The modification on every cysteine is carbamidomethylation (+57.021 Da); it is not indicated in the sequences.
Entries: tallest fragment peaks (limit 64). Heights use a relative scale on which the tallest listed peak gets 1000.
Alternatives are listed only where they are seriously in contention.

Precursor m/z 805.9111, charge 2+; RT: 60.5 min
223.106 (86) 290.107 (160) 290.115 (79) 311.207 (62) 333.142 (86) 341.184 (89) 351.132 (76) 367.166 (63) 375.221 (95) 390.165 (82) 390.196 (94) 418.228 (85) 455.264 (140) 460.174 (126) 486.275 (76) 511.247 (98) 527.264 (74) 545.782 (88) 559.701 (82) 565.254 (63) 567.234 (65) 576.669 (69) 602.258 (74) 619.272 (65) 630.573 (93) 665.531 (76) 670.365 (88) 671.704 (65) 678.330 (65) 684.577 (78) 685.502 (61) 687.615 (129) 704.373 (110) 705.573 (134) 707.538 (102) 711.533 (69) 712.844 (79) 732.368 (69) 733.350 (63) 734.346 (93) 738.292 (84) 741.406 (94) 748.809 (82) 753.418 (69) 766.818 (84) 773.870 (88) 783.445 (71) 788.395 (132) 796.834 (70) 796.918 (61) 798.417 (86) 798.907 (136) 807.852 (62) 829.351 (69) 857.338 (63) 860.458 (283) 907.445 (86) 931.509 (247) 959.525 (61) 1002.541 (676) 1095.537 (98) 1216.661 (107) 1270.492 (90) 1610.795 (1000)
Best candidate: YSGSTIAAGVVTEIKD
Conf.: 90%
Modified residues: none; Calculated mass: 1609.8199 Da; Precursor mass error: -7.6 ppm; Share of listed intensity explained: 26%; Cleavages seen: 6 of 15; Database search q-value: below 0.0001; Precursor neutral mass: 1609.808 Da; Residues the ladder does not order: Y1-S4, T5-I6, G9-V10, V11-E13, I14-D16
Peak annotations:
223.106 (86) [a(2)] 290.107 (160) [?] 290.115 (79) [b(3)-H2O] 311.207 (62) [?] 333.142 (86) [?] 341.184 (89) [?] 351.132 (76) [?] 367.166 (63) [?] 375.221 (95) [y(3)] 390.165 (82) [?] 390.196 (94) [?] 418.228 (85) [?] 455.264 (140) [?] 460.174 (126) [?] 486.275 (76) [?] 511.247 (98) [?] 527.264 (74) [?] 545.782 (88) [?] 559.701 (82) [?] 565.254 (63) [?] 567.234 (65) [?] 576.669 (69) [?] 602.258 (74) [?] 619.272 (65) [?] 630.573 (93) [?] 665.531 (76) [?] 670.365 (88) [?] 671.704 (65) [?] 678.330 (65) [?] 684.577 (78) [?] 685.502 (61) [?] 687.615 (129) [?] 704.373 (110) [y(6)] 705.573 (134) [?] 707.538 (102) [?] 711.533 (69) [?] 712.844 (79) [?] 732.368 (69) [?] 733.350 (63) [b(8)-H2O] 734.346 (93) [?] 738.292 (84) [?] 741.406 (94) [?] 748.809 (82) [?] 753.418 (69) [?] 766.818 (84) [?] 773.870 (88) [?] 783.445 (71) [?] 788.395 (132) [?] 796.834 (70) [?] 796.918 (61) [precursor-H2O 2+] 798.417 (86) [?] 798.907 (136) [?] 807.852 (62) [?] 829.351 (69) [?] 857.338 (63) [?] 860.458 (283) [y(8)] 907.445 (86) [b(10)] 931.509 (247) [y(9)] 959.525 (61) [?] 1002.541 (676) [y(10)] 1095.537 (98) [?] 1216.661 (107) [y(12)] 1270.492 (90) [?] 1610.795 (1000) [?]

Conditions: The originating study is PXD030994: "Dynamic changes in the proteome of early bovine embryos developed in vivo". The analysed material came from Bos taurus. Protease: trypsin. Acquired on timsTOF Pro.